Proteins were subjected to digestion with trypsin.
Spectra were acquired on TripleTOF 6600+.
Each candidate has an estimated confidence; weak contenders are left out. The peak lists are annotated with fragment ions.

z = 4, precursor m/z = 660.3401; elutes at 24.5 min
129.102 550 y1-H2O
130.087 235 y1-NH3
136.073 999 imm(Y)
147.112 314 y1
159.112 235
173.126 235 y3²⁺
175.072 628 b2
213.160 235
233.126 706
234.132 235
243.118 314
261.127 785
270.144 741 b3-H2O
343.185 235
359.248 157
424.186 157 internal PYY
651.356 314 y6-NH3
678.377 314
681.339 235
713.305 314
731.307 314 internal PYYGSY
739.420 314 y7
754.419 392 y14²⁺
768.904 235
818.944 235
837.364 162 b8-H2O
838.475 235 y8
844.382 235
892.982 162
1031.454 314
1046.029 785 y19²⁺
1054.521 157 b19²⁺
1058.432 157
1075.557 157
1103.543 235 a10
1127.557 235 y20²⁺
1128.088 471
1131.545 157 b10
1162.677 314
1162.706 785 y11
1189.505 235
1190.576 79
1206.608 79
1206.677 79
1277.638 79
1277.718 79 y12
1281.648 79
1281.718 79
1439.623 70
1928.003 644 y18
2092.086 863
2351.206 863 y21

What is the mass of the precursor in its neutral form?
2637.331 Da, i.e. (m/z − 1.00728) × 4.

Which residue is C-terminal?
Lysine, written K.

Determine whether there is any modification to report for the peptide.
None to report.

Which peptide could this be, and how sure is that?
SSIPYYGSYLETDPVKVAHEGVVK
Assignment confidence: 0.99

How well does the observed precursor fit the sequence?
The calculated m/z is 660.3404, so the error is -0.5 ppm.

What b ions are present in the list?
b2, b10 and b19.

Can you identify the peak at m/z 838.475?
m/z 838.475 is labelled y8, which refers to the last 8 residues (VAHEGVVK), charge 1+.